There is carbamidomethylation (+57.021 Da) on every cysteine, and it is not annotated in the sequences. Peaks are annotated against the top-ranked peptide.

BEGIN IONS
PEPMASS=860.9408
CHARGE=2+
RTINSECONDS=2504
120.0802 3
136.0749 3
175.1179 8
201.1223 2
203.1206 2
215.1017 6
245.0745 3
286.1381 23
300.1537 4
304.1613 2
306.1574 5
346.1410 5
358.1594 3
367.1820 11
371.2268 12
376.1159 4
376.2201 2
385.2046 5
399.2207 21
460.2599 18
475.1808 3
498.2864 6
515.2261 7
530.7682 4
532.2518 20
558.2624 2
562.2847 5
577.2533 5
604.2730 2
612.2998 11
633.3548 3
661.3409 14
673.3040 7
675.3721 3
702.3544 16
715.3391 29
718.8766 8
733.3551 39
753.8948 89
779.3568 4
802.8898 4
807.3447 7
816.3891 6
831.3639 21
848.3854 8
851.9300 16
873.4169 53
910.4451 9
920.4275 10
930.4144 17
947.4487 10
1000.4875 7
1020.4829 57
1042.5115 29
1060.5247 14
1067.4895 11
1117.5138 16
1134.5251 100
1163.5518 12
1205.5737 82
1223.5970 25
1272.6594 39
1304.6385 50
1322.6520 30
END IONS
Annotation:
175.12  y1
304.16  y2
460.26  y3
733.36  y6
848.39  y7
947.45  y8
1060.52  y9
530.77  y9^2+
1223.60  y10
612.30  y10^2+
1322.65  y11
753.89  y13^2+
215.10  b2
286.14  b3
399.22  b4
498.29  b5
558.26  y4-17
715.34  y6-18
831.36  y7-17
930.41  y8-17
1042.51  y9-18
1205.57  y10-18
1304.64  y11-18
802.89  y14-17^2+
371.23  a4
851.93  precursor-18^2+
300.15  int(DAI)
376.22  int(IVY)
136.07  immonium Y
Call: VDAIVYLVDSADRER (prob. 99%)
Modified residues: none
Molecular formula: C74H121N21O26
Calculated mass: 1719.8792 Da

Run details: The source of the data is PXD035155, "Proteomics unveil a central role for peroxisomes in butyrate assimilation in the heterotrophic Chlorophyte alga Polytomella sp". The sample is from Polytomella sp. SAG 198.80. Experimental condition: strain: SAG 198.80; material: cells; medium: HAP medium with acetate (1 gC/L); time: exponential growth phase. For digestion, trypsin was used. Acquired on Q Exactive HF.